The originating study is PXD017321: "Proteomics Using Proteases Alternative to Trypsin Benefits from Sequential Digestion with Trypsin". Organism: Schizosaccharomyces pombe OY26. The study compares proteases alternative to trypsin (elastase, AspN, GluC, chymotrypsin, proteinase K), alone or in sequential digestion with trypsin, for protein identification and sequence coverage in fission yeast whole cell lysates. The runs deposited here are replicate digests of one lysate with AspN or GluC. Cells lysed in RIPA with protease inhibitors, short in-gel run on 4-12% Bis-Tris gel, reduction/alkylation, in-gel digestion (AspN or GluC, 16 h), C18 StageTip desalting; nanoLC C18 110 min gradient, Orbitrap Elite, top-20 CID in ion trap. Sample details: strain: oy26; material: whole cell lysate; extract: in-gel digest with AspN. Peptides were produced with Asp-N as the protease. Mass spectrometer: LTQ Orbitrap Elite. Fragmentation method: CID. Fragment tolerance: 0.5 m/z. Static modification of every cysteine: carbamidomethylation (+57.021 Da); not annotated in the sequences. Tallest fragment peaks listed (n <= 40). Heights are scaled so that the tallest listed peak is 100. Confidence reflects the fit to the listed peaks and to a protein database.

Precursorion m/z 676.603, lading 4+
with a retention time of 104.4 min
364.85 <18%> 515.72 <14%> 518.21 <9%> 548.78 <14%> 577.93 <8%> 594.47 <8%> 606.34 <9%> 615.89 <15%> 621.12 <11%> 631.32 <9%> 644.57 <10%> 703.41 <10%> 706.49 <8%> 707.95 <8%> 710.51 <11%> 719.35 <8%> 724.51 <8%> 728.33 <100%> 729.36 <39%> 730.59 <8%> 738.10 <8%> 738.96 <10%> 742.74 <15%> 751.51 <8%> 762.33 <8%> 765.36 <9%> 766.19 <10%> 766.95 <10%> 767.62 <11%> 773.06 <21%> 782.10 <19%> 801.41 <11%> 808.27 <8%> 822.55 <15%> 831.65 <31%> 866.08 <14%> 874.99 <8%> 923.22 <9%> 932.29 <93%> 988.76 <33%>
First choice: DRFEKIPTGWNMSVSNLPLLTER - 99%
PTMs: none
Calculated mass: 2702.3850 Da
Matched intensity: 64%
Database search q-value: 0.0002
Interpreted peaks: 728.33 = y6, 932.29 = b16^2+, 729.36 = y6 M+1, 988.76 = b17^2+, 831.65 = b14^2+, 773.06 = b13-H2O^2+, 782.10 = b13^2+, 364.85 = y6^2+, 615.89 = b10^2+ or b16-H2O^3+, 866.08 = b15-H2O^2+, 710.51 = y6-H2O, 631.32 = y5, 518.21 = y4, 874.99 = b15^2+, 719.35 = y19^3+